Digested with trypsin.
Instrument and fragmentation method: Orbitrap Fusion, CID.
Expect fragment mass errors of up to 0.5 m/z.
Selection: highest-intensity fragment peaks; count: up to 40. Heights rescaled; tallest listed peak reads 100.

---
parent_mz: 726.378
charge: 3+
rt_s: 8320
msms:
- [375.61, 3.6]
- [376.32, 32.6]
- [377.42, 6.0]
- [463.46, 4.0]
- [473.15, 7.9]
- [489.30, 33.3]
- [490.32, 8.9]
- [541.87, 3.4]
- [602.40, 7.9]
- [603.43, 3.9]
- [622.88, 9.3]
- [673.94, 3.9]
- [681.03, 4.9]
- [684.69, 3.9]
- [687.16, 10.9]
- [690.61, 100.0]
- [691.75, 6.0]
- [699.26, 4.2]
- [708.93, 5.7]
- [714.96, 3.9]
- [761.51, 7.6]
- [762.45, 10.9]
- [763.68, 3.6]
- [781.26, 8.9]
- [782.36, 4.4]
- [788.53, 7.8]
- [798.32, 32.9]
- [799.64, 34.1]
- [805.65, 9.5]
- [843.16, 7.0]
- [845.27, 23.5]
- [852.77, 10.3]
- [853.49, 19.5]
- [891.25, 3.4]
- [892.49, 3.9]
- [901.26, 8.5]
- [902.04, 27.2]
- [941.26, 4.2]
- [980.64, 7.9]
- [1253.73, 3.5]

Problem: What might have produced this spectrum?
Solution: VNGMAPEVPEDIYC[+57.0215]LIK[+229.1629]
Reliability: 0.99
Also possible: -

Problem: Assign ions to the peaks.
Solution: y1+ (376.32); y1+ isotope (377.42); y5++ (463.46); b5+ (473.15); y2+ (489.30); y2+ isotope (490.32); y3+ (602.40); y3+ isotope (603.43); y9++ (690.61); b7+ (699.26); y4+ (762.45); b8-NH3+ (781.26); b8-NH3+ isotope (782.36); b14++ (788.53); b8+ (798.32); b15++ (845.27); y12++ (852.77); b16-H2O++ (892.49); b16++ (901.26)

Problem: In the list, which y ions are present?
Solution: y1, y2, y3, y4, y5, y9 and y12.

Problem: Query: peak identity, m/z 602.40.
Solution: Peak at m/z 602.40, assigned y3+: the last 3 residues (LIK), charge 1+.